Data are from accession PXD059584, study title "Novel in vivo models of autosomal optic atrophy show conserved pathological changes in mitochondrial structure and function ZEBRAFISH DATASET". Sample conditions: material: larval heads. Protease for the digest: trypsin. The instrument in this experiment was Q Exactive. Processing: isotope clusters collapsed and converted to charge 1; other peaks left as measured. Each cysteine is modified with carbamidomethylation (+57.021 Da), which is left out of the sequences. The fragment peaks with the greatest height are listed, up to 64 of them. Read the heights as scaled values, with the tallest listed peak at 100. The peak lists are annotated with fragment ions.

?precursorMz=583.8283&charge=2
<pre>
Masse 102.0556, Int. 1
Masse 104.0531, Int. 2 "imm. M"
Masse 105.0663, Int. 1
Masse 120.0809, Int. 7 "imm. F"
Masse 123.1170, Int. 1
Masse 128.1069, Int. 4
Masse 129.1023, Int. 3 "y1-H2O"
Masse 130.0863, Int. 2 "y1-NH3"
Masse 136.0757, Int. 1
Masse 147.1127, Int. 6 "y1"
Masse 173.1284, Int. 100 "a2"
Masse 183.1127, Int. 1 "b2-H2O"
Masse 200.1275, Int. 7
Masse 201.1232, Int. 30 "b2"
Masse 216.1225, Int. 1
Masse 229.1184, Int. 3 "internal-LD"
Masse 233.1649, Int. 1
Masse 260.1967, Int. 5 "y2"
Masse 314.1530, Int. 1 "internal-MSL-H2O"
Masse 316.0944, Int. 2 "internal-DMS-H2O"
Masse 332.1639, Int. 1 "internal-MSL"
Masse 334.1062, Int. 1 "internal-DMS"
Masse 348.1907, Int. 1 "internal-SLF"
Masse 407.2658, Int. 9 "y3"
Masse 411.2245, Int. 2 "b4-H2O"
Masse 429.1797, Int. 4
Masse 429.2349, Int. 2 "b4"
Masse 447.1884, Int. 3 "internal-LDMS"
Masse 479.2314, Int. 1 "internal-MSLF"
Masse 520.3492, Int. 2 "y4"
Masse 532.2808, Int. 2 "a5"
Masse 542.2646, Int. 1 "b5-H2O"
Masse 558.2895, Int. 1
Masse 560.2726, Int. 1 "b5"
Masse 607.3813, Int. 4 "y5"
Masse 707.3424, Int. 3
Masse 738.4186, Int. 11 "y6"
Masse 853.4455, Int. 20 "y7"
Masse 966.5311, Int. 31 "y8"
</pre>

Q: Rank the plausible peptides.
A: SILDMSLFLK - secure, 99%

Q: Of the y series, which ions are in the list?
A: y1, y2, y3, y4, y5, y6, y7 and y8.

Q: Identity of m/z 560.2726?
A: m/z 560.2726 = b5; the first 5 residues (SILDM), charge 1+.

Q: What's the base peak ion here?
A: Identity of m/z 173.1284: a2 - the first 2 residues (SI), charge 1+, minus CO.

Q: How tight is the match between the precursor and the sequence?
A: Error in ppm: +0.3 (calculated m/z 583.8281).